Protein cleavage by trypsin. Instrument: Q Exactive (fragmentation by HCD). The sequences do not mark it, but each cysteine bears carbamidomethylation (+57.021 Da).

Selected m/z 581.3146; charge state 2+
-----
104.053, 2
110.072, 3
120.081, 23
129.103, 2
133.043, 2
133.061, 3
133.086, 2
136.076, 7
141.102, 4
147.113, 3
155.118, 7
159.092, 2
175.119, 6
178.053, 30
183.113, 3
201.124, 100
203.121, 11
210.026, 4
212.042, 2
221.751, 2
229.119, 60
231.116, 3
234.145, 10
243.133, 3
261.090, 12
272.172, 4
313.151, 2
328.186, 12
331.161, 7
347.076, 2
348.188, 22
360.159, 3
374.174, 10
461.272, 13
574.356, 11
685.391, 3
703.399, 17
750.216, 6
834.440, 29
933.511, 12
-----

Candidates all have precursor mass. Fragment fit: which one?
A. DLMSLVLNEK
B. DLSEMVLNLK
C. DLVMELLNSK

Best fit: C
b and y ion matches: 4 for A, 3 for B and 10 for C.

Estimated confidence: 99%
Explained peaks:
y1	147.113
y2	234.145
y3	348.188
y4	461.272
y5	574.356
y6	703.399
y7	834.440
y8	933.511
b2	229.119
b3	328.186
y1-H2O	129.103
y3-NH3	331.161
y6-H2O	685.391
a2	201.124
internal VM-CO	203.121
internal VM	231.116
internal EL	243.133
internal ME	261.090
internal VME	360.159
internal MEL	374.174
imm. M	104.053